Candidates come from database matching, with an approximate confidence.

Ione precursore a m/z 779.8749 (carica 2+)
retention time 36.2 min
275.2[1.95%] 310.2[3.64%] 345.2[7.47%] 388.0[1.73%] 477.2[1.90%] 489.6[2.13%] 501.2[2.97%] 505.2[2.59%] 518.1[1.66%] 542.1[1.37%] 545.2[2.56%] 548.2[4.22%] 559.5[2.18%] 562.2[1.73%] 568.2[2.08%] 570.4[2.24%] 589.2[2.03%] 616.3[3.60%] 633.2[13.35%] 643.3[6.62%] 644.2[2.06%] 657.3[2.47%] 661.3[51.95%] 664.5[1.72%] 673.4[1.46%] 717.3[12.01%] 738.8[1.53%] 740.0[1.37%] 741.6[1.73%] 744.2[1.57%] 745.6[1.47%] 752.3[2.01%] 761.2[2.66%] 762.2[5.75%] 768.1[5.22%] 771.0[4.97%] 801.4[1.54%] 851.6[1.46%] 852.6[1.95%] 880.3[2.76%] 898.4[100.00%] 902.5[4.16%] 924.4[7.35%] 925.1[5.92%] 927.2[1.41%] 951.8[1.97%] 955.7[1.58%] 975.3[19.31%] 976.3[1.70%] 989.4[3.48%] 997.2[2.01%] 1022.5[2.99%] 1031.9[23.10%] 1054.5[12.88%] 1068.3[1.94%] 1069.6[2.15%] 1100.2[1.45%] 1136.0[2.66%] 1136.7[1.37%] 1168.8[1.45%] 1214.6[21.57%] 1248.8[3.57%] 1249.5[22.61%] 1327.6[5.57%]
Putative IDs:
- C(cam)AIC(cam)GVPGSSFIKY: 0.99
Modifications: carbamidomethylation on C1 and carbamidomethylation on C4
Formula: C69H107N17O20S2
Error: +2.1 ppm
Share of listed intensity explained: 62%
Cleavages seen: 7 of 13
Protein: Nigerythrin (ngr, A0A1F2PHY6)
Location: 151-164
Organism: Acetobacterium wieringae
Order not fixed by the main ion series: C1-A2, G5-V6, P7-S9, F11-I12, K13-Y14
Ion assignments: y2 at 310.2; b3 at 345.2; b4 at 505.2; y4 at 570.4; a6 at 633.2; b6-H2O at 643.3; y5 at 657.3; b6 at 661.3; parent-H2O++ at 771.0; y8 at 898.4; b9 at 902.5; b10 at 989.4; y10 at 1054.5; y11 at 1214.6; b12 at 1249.5; y12 at 1327.6

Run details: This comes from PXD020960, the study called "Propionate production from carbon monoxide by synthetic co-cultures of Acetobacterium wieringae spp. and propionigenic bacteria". Species listed for the study: Acetobacterium wieringae and Anaerotignum neopropionicum DSM 3847. Conditions of this sample: strain: Acetobacterium wieringae strain JM + Anaerotignum neopropionicum DSM 3847; material: cell pellet; treatment: carbon monoxide with 20 mM acetate; medium: basal medium with 1 mM formate, 0.1 g/L yeast extract, 20 mM acetate, CO/N2/CO2 (50:30:20) headspace; time: day 15; extract: SDS lysate, in-gel trypsin digest; fraction: gel slice 1. The proteins had been digested by trypsin. The mass spectrometer used was LTQ Orbitrap, with CID as the fragmentation method. Fragments were measured at unit resolution, so match them within 0.5 m/z.